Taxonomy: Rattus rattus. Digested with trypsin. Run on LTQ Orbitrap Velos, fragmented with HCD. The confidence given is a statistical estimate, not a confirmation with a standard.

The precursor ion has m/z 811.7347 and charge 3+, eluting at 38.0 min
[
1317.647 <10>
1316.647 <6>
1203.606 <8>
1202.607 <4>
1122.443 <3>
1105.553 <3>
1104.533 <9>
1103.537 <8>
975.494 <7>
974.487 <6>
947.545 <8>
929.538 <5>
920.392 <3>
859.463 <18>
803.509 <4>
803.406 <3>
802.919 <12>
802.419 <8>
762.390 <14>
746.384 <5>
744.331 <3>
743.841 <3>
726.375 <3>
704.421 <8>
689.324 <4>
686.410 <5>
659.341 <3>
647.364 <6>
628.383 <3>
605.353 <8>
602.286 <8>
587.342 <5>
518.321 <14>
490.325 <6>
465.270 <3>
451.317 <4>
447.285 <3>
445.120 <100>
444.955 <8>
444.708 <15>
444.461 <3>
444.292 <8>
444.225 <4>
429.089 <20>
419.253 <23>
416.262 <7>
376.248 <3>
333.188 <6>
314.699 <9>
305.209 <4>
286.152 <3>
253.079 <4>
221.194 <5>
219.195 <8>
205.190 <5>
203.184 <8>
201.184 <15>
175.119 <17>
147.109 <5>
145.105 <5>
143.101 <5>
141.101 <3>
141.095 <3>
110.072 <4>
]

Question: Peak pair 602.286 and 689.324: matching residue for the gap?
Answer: The interval measures 87.038 and matches serine (S), residue mass 87.032.

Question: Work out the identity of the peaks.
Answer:
y1+ +R 175.119
y3+ +SA 333.188
y6+ +PGD 602.286
y7+ +S 689.324
y9+ +C[Carbamidomethyl]A 920.392
y11+ +SD 1122.443
y15++ 743.841
b1+ +[iTRAQ8plex]-A 376.248
b2+ +A 447.285
b3+ +A 518.321
b4+ +S 605.353
b5+ +V 704.421
b8+ +VSG 947.545
b4-H2O+ 587.342
b5-H2O+ 686.410
b8-H2O+ 929.538
a3+ 490.325
tag ion 305.209
y15++ isotope 744.331

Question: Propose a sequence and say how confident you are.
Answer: [iTRAQ8plex]-AAASVVSGPPVASDC[Carbamidomethyl]ASPGDSAR [99%]

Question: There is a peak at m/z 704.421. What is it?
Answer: The peak at m/z 704.421 comes from b5+, that is, the first 5 residues (AAASV), charge 1+.

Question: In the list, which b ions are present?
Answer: b1, b2, b3, b4, b5 and b8.

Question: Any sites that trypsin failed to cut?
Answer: The peptide contains none.